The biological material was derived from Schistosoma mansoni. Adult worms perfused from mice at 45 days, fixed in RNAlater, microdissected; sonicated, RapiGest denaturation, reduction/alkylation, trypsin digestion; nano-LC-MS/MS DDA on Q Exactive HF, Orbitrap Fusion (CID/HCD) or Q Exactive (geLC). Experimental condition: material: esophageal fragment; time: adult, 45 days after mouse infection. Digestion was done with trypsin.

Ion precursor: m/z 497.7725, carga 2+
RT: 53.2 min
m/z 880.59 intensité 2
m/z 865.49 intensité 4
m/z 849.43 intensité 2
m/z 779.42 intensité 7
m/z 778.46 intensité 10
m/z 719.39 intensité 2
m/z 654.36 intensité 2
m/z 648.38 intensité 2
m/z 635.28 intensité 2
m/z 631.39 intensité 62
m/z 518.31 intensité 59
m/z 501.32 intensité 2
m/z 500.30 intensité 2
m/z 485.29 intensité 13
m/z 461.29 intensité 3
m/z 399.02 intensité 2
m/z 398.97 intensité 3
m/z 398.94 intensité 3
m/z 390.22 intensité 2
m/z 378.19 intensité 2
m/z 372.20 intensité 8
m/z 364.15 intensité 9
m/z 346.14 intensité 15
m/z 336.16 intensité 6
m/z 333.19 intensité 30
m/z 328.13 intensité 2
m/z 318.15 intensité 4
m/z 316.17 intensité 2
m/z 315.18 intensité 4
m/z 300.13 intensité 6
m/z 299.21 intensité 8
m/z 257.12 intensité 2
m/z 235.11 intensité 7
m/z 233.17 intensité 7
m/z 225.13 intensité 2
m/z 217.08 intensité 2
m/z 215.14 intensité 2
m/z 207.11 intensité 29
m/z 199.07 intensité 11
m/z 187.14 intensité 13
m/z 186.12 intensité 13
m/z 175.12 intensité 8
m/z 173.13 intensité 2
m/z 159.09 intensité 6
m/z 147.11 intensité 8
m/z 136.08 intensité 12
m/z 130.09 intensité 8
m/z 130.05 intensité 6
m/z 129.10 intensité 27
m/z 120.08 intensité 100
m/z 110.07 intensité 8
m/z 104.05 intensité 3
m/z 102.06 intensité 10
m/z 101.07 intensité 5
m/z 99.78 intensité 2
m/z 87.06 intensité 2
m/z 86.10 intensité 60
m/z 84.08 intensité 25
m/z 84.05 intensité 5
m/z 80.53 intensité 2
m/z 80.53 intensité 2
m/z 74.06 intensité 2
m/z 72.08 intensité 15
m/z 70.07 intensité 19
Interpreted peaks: imm(F) 120.08; y5 631.39; imm(L/I) 86.10; y4 518.31; y2 333.19; internal SF-CO 207.11; y1-H2O 129.10; imm(K-NH3) 84.08; b3-H2O 346.14; internal GK 186.12; internal LGKW 485.29; b2-H2O 199.07; y6 778.46; a1 102.06; b3 364.15; internal GKW 372.20; y1 147.11; y1-NH3 130.09; internal LGK 299.21; internal SF 235.11; b1 130.05; imm(W) 159.09; a3 336.16; y2-H2O 315.18; y7 865.49; y3 461.29; b2 217.08; y2-NH3 316.17; y4-H2O 500.30
Possible identities: {"[+42.0106]-SSFLGKWK": 0.99}
Elemental formula: C48H71N11O12
Calculated monoisotopic mass: 993.5284 Da
Matched intensity: 78%
Backbone bonds with an ion: 7 of 7
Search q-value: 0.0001
Protein match: 14 kDa fatty acid-binding protein (P29498)
Residues: 2-9